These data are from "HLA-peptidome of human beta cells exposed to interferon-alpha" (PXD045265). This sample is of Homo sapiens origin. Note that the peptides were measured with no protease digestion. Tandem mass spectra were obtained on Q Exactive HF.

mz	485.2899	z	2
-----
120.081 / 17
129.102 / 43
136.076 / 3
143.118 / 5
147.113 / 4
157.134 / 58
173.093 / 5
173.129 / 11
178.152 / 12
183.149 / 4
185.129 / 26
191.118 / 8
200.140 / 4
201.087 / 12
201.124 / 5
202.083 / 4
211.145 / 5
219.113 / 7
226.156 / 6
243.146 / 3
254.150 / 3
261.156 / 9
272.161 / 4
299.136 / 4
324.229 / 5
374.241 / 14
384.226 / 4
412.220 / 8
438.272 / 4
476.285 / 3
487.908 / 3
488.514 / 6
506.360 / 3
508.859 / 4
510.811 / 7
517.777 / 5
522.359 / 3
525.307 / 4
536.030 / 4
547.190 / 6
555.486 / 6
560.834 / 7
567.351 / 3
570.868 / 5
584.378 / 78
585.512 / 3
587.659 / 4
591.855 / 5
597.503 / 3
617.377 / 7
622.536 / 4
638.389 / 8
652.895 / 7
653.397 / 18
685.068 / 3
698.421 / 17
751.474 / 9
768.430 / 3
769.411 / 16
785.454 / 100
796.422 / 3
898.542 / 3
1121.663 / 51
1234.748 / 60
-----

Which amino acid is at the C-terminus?
Residue: lysine (K).

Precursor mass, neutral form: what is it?
968.565 Da, where the mass equals 2 times (m/z − 1.00728).

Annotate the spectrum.
147.113,y1
261.156,y2
374.241,y3
584.378,y5
698.421,y6
785.454,y7
898.542,y8
185.129,b2
272.161,b3
129.102,y1-18
243.146,y2-18
567.351,y5-17
768.430,y7-17
384.226,y7-18^2
254.150,b3-18
157.134,a2
476.285,parent-18^2
173.129,internal LS-28
183.149,internal PI-28
201.124,internal LS
202.083,internal SN
211.145,internal PI
299.136,internal SNP
324.229,internal PIL
412.220,internal LSNP
438.272,internal NPIL

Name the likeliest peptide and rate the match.
ALSNPILNK
Estimated confidence: high

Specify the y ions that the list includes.
y1, y2, y3, y5, y6, y7 and y8.

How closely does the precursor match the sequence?
A theoretical m/z of 485.2900 puts the error at -0.2 ppm.

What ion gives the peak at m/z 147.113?
The ion y1 gives the peak at m/z 147.113; it corresponds to the last residue (K), charge 1+.

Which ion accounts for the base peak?
The signal at m/z 785.454 corresponds to y7, namely the last 7 residues (SNPILNK), charge 1+.